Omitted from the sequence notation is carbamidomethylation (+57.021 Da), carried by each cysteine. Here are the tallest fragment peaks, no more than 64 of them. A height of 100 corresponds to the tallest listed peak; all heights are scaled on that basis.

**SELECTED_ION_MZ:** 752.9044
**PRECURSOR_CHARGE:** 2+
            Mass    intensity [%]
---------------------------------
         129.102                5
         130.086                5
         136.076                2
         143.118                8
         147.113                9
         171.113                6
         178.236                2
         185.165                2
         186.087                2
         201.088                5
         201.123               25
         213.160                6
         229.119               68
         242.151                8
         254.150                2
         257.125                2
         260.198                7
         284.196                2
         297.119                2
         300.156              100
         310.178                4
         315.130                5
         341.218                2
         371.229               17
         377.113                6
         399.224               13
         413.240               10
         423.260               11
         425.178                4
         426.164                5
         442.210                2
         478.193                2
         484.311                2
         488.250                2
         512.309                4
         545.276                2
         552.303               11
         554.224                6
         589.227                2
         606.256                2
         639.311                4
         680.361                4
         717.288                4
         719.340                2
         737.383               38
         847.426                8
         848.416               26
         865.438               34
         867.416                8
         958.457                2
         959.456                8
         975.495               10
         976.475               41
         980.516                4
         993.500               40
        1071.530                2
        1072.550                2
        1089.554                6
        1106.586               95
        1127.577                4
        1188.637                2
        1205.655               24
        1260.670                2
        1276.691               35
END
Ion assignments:
b3 300.156
y9 1106.586
b2 229.119
y8-NH3 976.475
y8 993.500
y6 737.383
y11 1276.691
y7 865.438
y7-NH3 848.416
a2 201.123
y10 1205.655
a4 371.229
b4 399.224
y4 552.303
y3 423.260
y8-H2O 975.495
EAVL internal 413.240
y1 147.113
AV-CO internal 143.118
y7-H2O 847.426
LQ internal 242.151
y2 260.198
y9-NH3 1089.554
AV internal 171.113
VL internal 213.160
EA internal 201.088
y1-NH3 130.086
y1-H2O 129.102
GQE internal 315.130
b5 512.309
y5 680.361
a5 484.311
AVL internal 284.196
VLQ internal 341.218
y8-H2O^2 488.250
QQ internal 257.125
y10-NH3 1188.637
QG internal 186.087
GQE-H2O internal 297.119
VL-CO internal 185.165
GQEY internal 478.193
imm. Y 136.076
Potential peptides:
* VEAVLQQGQEYLK (confidence 99%)
Modifications: none
Matched intensity: 90%
Bonds covered: 11 of 12
Precursor neutral mass: 1503.794 Da

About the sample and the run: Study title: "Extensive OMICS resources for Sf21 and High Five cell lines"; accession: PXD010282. The study's record names Spodoptera frugiperda and Trichoplusia ni. The digest was prepared with trypsin. The software merged each recognised isotope cluster into one peak at charge 1.